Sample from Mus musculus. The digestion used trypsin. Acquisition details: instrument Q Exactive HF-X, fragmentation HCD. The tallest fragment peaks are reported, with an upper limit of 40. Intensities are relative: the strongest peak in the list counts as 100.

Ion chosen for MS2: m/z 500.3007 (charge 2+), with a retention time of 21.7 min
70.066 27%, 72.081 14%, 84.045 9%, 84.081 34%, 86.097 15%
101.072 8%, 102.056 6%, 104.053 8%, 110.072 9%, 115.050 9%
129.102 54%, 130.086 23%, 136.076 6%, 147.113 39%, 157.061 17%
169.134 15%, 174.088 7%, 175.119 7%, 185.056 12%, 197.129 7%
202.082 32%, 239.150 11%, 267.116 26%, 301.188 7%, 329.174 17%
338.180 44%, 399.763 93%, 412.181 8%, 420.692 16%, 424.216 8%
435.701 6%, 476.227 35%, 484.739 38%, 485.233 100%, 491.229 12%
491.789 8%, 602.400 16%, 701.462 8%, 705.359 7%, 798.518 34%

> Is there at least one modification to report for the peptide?
None to report.

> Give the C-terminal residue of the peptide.
Residue: lysine (K).

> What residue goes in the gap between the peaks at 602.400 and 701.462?
The distance between the peaks is 99.062, which fits the residue mass of valine (V), 99.068.

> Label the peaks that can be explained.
{"70.07": "immonium P", "72.08": "immonium V", "84.08": "immonium K-NH3", "129.10": "y1-H2O", "130.09": "y1-NH3", "147.11": "y1", "174.09": "a2", "185.06": "b2-NH3", "202.08": "b2", "399.76": "y7++", "491.79": "parent-NH3++", "602.40": "y5", "701.46": "y6", "798.52": "y7"}

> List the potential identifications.
SNPVVRTVK [0.99]

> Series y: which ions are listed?
y1, y5, y6 and y7.

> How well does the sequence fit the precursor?
m/z (calc) = 500.3009; error = -0.4 ppm.

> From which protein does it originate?
NADH-cytochrome b5 reductase 3 (Cyb5r3, Q9DCN2), residues 165 to 173.

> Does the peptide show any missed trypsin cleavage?
Count: 1. Location: after R6.